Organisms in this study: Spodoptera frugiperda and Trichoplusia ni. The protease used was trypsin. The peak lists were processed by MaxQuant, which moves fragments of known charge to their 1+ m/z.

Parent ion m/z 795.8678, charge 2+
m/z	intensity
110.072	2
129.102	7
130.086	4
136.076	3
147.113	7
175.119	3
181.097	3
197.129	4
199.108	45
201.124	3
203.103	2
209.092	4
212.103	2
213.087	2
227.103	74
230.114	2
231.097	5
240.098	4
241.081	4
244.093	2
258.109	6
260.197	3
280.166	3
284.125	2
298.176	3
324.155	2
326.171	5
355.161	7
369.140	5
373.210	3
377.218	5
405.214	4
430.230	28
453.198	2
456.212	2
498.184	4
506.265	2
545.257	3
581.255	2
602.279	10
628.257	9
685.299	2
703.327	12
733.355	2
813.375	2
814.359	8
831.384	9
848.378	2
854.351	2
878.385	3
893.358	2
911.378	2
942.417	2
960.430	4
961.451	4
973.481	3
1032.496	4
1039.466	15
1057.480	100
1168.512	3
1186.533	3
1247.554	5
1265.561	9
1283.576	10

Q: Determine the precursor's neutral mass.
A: The neutral mass is 1589.721 Da, from (m/z − 1.00728) × 2.

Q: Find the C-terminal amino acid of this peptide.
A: K, that is, lysine.

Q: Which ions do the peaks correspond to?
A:
ion	m/z
y(1)	147.113
y(3)	373.210
y(4)	430.230
y(5)	545.257
y(6)	602.279
y(7)	703.327
y(8)	831.384
y(9)	960.430
y(10)	1057.480
y(11)	1186.533
y(12)	1283.576
b(2)	209.092
b(4)	405.214
y(1)-H2O	129.102
y(1)-NH3	130.086
y(8)-H2O	813.375
y(8)-NH3	814.359
y(9)-H2O	942.417
y(10)-H2O	1039.466
y(11)-H2O	1168.512
y(12)-H2O	1265.561
a(2)	181.097
a(3)	280.166
a(4)	377.218
int(PV)	197.129
int(PE-CO)	199.108
int(QT-H2O)	212.103
int(PE)	227.103
int(QT)	230.114
int(EQ-H2O)	240.098
int(EQ)	258.109
int(GPE)	284.125
int(PEP)	324.155
int(VPE)	326.171
int(PEQ)	355.161
int(PEPE)	453.198
int(PEQT)	456.212
int(PEPEQ)	581.255
int(PEQTGD)	628.257

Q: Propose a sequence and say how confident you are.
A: (-17.03)-QPVPEPEQTGDGPEK
Match confidence: confident

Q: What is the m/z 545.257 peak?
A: Assignment for m/z 545.257: y(5), i.e. the last 5 residues (DGPEK), charge 1+.

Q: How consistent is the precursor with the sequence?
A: By calculation the m/z is 795.8677, which means an error of +0.1 ppm.